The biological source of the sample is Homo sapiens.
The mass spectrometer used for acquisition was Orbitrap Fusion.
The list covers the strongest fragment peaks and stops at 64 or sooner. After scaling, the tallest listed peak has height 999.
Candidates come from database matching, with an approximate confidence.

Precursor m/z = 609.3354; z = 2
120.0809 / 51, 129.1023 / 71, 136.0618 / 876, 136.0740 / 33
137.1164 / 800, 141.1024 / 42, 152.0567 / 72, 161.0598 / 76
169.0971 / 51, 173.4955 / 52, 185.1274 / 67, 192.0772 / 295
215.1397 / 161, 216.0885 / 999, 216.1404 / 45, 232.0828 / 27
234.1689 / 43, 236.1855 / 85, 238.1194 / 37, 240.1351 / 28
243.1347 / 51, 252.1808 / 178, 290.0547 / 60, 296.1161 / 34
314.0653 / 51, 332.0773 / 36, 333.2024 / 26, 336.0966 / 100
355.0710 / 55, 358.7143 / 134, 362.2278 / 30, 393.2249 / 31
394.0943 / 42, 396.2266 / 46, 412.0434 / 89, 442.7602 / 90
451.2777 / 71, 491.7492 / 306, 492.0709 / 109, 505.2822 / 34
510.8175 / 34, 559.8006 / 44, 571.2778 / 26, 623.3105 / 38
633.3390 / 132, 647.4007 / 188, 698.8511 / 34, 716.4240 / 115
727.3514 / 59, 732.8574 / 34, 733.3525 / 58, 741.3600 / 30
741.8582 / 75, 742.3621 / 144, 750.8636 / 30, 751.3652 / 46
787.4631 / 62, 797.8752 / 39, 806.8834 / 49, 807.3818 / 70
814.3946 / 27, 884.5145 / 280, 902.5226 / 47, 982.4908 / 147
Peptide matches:
- VK[Label:13C(6)15N(2)]PAS[Phospho]PVAQPK[Label:13C(6)15N(2)]	almost certain, 99%
PTMs: a heavy SILAC label on K2, phosphorylation on S5 and a heavy SILAC label on K11
Calculated mass: 1216.6552 Da
Error: +0.9 ppm
Share of listed intensity explained: 38%
Bonds covered: 6 of 10
Protein match: RNA-binding protein 33 (RBM33, Q96EV2)
Protein positions: 761-771
Precursor neutral mass: 1216.656 Da
Stretches of unproven order: P3-A4, P6-V7, A8-Q9, P10-K11
Explained peaks:
137.12 y1-H2O
234.17 y2-H2O
236.19 b2
252.18 y2
336.10 internal PAS[Phospho]
358.71 y7-H3PO4^2+
362.23 y3-H2O
396.23 internal PVAQ
442.76 y9-H3PO4^2+
451.28 y4
491.75 y9^2+
510.82 y10-H3PO4^2+
559.80 y10^2+
571.28 b5
647.40 y6
716.42 y7-H3PO4
787.46 y8-H3PO4
814.39 y7
884.51 y9-H3PO4
982.49 y9